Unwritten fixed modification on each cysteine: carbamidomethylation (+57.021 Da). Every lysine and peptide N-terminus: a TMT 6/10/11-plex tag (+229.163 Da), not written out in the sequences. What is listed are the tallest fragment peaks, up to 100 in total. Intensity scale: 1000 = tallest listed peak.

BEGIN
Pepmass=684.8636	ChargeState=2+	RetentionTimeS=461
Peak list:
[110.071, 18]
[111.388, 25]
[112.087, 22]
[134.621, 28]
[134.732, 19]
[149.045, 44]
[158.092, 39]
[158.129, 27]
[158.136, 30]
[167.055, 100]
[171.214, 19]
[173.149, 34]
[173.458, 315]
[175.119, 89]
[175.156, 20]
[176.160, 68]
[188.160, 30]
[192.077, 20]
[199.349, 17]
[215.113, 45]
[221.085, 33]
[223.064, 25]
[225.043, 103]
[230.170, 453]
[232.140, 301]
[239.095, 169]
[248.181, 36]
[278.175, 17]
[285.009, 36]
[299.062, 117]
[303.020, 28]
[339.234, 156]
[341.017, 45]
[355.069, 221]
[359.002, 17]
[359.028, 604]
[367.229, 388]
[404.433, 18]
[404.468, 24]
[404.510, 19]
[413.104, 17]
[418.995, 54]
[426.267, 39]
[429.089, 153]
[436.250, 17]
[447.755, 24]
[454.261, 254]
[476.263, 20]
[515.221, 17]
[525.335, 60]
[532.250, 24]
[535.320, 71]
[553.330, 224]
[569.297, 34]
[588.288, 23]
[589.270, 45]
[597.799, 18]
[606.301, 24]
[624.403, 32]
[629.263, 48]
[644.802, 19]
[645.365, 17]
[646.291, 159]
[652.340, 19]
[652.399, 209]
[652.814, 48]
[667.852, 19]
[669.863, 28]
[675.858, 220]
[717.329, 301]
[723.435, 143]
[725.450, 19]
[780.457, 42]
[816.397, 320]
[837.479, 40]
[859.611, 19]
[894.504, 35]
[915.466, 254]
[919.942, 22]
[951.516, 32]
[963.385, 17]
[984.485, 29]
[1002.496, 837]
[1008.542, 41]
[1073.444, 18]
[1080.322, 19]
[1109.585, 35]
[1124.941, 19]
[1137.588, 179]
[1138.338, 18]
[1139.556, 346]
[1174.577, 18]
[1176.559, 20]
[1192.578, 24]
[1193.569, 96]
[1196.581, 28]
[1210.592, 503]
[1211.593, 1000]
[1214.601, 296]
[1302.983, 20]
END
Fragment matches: {"110.071": "immonium H", "112.087": "immonium R-NH3", "158.092": "y(1)-NH3", "175.119": "y(1)", "215.113": "y(2)-NH3", "230.170": "cleaved tag", "232.140": "y(2)", "339.234": "a(1)", "367.229": "b(1)", "426.267": "a(2)", "436.250": "b(2)-H2O", "447.755": "b(8)++", "454.261": "b(2)", "476.263": "b(9)++", "515.221": "y(6)-NH3", "525.335": "a(3)", "532.250": "y(6)", "535.320": "b(3)-H2O", "553.330": "b(3)", "569.297": "b(11)++", "589.270": "y(7)", "624.403": "a(4)", "629.263": "y(8)-NH3", "646.291": "y(8)", "652.399": "b(4)", "675.858": "prec-H2O++", "717.329": "y(9)", "723.435": "b(5)", "780.457": "b(6)", "816.397": "y(10)", "837.479": "b(7)", "894.504": "b(8)", "915.466": "y(11)", "951.516": "b(9)", "984.485": "y(12)-H2O", "1002.496": "y(12)", "1008.542": "b(10)", "1109.585": "a(11)", "1137.588": "b(11)"}
Candidate sequences:
1. HSVVAGGGGGEGR (99%)
Modified residues: only the fixed ones; Formula: C53[13C]4H94N19[15N]O19; Theoretical neutral mass: 1367.7109 Da; Precursor error: +1.3 ppm; Matched intensity: 50%; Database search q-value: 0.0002; Protein: La-related protein 1 (LARP1, Q6PKG0); Protein positions: 1039-1051; Observed mass: 1367.713 Da

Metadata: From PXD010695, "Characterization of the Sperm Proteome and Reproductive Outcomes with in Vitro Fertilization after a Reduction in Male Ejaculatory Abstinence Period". The sample was prepared from Homo sapiens. Conditions of this sample: material: sperm from semen; clinical group: normal. Enzyme: trypsin. The fragmentation method was HCD, and the measurements were made on Orbitrap Fusion.